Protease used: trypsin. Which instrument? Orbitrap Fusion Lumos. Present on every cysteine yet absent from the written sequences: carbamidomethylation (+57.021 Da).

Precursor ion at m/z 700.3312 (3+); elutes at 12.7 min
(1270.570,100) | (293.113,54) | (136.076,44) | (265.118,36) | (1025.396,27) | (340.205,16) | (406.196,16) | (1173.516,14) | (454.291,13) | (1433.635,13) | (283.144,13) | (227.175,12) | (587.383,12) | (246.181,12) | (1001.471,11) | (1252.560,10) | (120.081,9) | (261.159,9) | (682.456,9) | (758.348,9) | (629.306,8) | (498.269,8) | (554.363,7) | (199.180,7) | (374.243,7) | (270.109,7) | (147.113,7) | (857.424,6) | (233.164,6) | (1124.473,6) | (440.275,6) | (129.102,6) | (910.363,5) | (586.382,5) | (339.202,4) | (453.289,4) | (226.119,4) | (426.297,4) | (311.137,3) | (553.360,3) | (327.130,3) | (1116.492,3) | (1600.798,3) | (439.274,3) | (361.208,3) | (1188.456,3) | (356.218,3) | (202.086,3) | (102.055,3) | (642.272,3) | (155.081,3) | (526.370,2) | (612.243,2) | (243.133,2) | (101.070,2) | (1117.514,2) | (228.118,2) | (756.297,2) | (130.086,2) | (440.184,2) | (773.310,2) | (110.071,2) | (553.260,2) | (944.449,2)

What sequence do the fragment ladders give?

For the precursor at m/z 700.3312 in charge state 3+, the neutral mass is 2097.972 Da.

y-ion series, C-terminus onward, starting at 19.018 (water plus a proton):
y1 147.113: +128.095 = K
y2 246.181: +99.068 = V
y3 361.208: +115.027 = D
y4 498.269: +137.061 = H
y5 629.306: +131.037 = M
y6 758.348: +129.042 = E
y7 857.424: +99.076 = V
y8 944.449: +87.025 = S
y9 1001.471: +57.022 = G
y10 1116.492: +115.021 = D
y11 1173.516: +57.024 = G
y12 1270.570: +97.054 = P
y13 1433.635: +163.065 = Y
Last y -> MH+ (whole peptide): 665.34 = a stretch of undetermined residues

The b ions, taken from the N-terminus, build up from a proton (1.007):
b2 293.113: +292.106 = maybe E + Y; order not shown
b3 406.196: +113.083 = L/I

From b 406.196, y 1433.635 and the neutral mass: 260.16 = maybe F + L/I; order not shown

From these steps alone: [gap 292.106]L[gap 260.16]YPGDGSVEMHDVK. L = Leu or Ile.

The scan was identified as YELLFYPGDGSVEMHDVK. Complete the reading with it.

- YE: calculated 292.106, observed 292.106
- LF: calculated 260.152, observed 260.16
Calculated mass 2097.972 Da; observed 2097.972 Da.

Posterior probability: 99%
Annotated peaks: 102.055 = imm(E), 110.071 = imm(H), 120.081 = imm(F), 129.102 = y1-H2O, 130.086 = y1-NH3, 136.076 = imm(Y), 147.113 = y1, 155.081 = internal PG, 199.180 = internal LL-CO, 227.175 = internal LL, 233.164 = internal LF-CO, 243.133 = internal EL, 246.181 = y2, 261.159 = internal LF, 265.118 = a2, 270.109 = internal PGD, 283.144 = internal FY-CO, 293.113 = b2, 311.137 = internal FY, 327.130 = internal PGDG, 356.218 = internal ELL, 361.208 = y3, 374.243 = internal LLF, 406.196 = b3, 498.269 = y4, 629.306 = y5, 758.348 = y6, 857.424 = y7, 944.449 = y8, 1001.471 = y9, 1116.492 = y10, 1173.516 = y11, 1252.560 = y12-H2O, 1270.570 = y12, 1433.635 = y13